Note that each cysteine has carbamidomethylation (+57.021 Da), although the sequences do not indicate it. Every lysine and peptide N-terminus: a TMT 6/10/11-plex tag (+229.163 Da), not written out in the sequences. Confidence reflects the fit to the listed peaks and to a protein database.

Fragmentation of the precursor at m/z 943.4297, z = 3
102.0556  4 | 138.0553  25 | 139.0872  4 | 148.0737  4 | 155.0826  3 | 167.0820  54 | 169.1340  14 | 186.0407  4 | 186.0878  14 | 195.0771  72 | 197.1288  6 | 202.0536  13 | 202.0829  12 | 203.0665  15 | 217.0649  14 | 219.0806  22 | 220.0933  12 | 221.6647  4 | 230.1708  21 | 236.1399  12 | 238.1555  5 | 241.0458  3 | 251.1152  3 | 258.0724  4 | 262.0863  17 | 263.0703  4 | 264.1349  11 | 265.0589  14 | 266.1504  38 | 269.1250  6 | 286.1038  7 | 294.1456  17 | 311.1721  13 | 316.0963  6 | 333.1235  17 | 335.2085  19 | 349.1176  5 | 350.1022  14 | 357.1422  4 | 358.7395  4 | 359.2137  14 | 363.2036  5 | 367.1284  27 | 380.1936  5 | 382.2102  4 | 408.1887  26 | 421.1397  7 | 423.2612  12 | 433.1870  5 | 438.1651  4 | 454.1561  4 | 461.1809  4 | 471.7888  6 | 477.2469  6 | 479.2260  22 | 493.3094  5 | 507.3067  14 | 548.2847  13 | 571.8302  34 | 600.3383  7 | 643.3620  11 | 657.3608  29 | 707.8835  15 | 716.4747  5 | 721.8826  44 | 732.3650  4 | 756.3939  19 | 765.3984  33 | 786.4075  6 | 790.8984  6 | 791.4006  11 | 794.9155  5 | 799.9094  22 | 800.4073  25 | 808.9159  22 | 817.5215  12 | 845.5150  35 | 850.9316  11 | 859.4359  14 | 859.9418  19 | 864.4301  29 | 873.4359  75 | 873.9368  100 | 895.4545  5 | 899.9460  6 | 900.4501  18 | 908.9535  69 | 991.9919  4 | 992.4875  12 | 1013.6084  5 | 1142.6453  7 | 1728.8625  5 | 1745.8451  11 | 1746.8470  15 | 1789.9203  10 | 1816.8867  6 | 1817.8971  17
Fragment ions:
mz,ion
873.94,b12^2 13C
873.44,b12^2
908.95,b13^2
721.88,b9^2
845.52,b3
571.83,b6^2
765.40,b10^2
864.43,b12-18^2
657.36,b8^2
367.13,y3
800.41,b11-17^2
219.08,internal-AM[+15.9949]
808.92,b11^2
799.91,b11-18^2
230.17,whole tag
756.39,b10-18^2
333.12,internal-NAM[+15.9949]
262.09,internal-M[+15.9949]N
203.07,y2-17
350.10,y3-17
507.31,b5^2
265.06,internal-PS[+79.9663]
186.09,internal-NA
169.13,internal-PV-28
359.21,b1
311.17,internal-PVN
423.26,b3^2
202.08,y2-18
220.09,y2
817.52,a3
421.14,y4-17
600.34,b7^2
1142.65,b6
1816.89,b13
899.95,b13-18^2
471.79,b4^2
197.13,internal-PV
716.47,b2
349.12,y3-18
1013.61,b5
461.18,internal-PS[+79.9663]PV
102.06,imm E
991.99,b15-98^2
438.17,y4
358.74,b2^2
382.21,internal-PVNA
Putative peptide: EKEPAEGNESSEAPS[+79.9663]PVNAM[+15.9949]NS [high, 98%]
Modified residues: phosphorylation on S15 and oxidation on M20 | Monoisotopic mass: 2827.2625 Da | Explained intensity: 59% | Bonds covered: 16 of 21 | Protein match: Neuronal cell adhesion molecule (Nrcam, Q810U4) | Taxon: Mus musculus | Peptide ends: one end was not made by the enzyme

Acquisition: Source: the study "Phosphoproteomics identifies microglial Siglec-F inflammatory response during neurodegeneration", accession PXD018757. The specimen is from Mus musculus. Recorded for this sample: method: TMT labelled, phosphopeptide enrichment, LC-MS/MS. Proteolysis was carried out with trypsin. The method of fragmentation was HCD.